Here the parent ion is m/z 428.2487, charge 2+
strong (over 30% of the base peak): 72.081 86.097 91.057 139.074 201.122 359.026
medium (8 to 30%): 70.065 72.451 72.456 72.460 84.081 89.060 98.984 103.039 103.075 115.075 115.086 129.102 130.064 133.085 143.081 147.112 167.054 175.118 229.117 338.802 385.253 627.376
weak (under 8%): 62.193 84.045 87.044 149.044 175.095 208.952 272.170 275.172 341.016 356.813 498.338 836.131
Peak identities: y1 +R = 175.118, y3 +PI = 385.253, y4 +I = 498.338, y5 +E = 627.376, b2 +DL = 229.117, a2 = 201.122, imm(P) = 70.065, imm(E-18) = 84.045, imm(L/I) = 86.097
Putative peptide: DLEIPIR (prob. 0.95)
Mods: none | Formula: C38H66N10O12 | Calculated mass: 854.4862 Da | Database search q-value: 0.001 | From protein: histidine kinase (NITMOv2_2894, A0A0K2GEB0) | Measured neutral mass: 854.483 Da | Residues whose order the peaks leave open: D1-L2, P5-I6

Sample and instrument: The origin of the sample is Nitrospira moscoviensis. Recorded for this sample: run type: fraction series; strain: M-1; genome: NZ_CP011801.1; material: cells; medium: NOB mineral salts medium with nitrite; setting: membrane bioreactor, steady state; extract: soluble protein fraction, high pH reversed-phase fractionated; fraction: high pH fraction 2. For digestion, trypsin was used. Recorded on Q Exactive.